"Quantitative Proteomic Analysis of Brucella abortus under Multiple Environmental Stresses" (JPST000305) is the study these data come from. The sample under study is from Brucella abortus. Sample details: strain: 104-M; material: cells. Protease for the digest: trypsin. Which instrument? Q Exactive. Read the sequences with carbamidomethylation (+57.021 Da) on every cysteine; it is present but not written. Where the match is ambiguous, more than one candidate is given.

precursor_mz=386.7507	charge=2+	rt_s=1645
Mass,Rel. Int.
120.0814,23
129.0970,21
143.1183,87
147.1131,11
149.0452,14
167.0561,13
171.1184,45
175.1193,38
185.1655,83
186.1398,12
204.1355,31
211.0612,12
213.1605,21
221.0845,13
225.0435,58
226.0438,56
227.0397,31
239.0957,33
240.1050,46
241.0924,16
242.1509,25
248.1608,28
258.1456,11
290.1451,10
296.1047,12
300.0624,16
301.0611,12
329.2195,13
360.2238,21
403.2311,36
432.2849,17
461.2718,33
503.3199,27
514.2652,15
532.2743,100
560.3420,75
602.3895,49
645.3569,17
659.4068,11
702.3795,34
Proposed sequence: LVVTGVGK (0.99)
Chemical formula: C35H65N9O10; Intensity explained: 24%; Bonds covered: 6 of 7; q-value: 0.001; From protein: Sugar isomerase, KpsF/GutQ (BruAb2_0073, Q57A10); Protein positions: 60-67; Stretches of unproven order: G5-V6
Annotated peaks: {"185.1655": "a2", "560.3420": "y6", "461.2718": "y5", "204.1355": "y2", "360.2238": "y4", "213.1605": "b2", "659.4068": "y7", "147.1131": "y1", "258.1456": "int. VTG"}
Another precursor seems to contribute: AGIEIDR/2 at m/z 387.21, with y1 175.1193, b3 242.1509, y2 290.1451, y3 403.2311, y4 532.2743, y5 645.3569, y6 702.3795